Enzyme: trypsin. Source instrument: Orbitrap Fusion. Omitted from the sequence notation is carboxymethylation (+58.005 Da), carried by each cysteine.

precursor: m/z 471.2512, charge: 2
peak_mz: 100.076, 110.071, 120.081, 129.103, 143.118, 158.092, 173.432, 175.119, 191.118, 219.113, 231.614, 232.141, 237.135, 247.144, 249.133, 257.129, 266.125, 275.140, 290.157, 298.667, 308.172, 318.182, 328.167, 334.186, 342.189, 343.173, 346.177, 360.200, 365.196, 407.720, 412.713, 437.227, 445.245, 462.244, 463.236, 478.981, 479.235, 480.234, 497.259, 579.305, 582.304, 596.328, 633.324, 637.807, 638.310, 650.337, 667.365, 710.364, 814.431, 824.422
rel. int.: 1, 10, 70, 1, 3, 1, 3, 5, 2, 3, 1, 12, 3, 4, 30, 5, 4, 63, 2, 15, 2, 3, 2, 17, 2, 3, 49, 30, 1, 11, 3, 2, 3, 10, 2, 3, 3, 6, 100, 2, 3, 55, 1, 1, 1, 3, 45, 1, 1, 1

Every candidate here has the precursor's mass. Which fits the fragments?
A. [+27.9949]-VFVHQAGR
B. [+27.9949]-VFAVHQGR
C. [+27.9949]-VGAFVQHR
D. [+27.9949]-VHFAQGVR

It is B, [+27.9949]-VFAVHQGR. Matched b and y ions by option: 8 for A, 16 for B, 3 for C and 3 for D.

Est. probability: 0.90
Fragment ions: 100.076 is a1 | 110.071 is imm H | 120.081 is imm F | 158.092 is y1-NH3 | 175.119 is y1 | 191.118 is FA-CO internal | 219.113 is FA internal | 232.141 is y2 | 237.135 is VH internal | 247.144 is a2 | 249.133 is y4 2+ | 257.129 is b2-H2O | 266.125 is HQ internal | 275.140 is b2 | 290.157 is y5-NH3 2+ | 298.667 is y5 2+ | 308.172 is AVH internal | 318.182 is a3 | 328.167 is b3-H2O | 334.186 is y6 2+ | 342.189 is y3-H2O | 343.173 is y3-NH3 | 346.177 is b3 | 360.200 is y3 | 365.196 is VHQ internal | 407.720 is y7 2+ | 445.245 is b4 | 462.244 is precursor-H2O 2+ | 480.234 is y4-NH3 | 497.259 is y4 | 579.305 is y5-NH3 | 582.304 is b5 | 596.328 is y5 | 650.337 is y6-NH3 | 667.365 is y6 | 710.364 is b6 | 814.431 is y7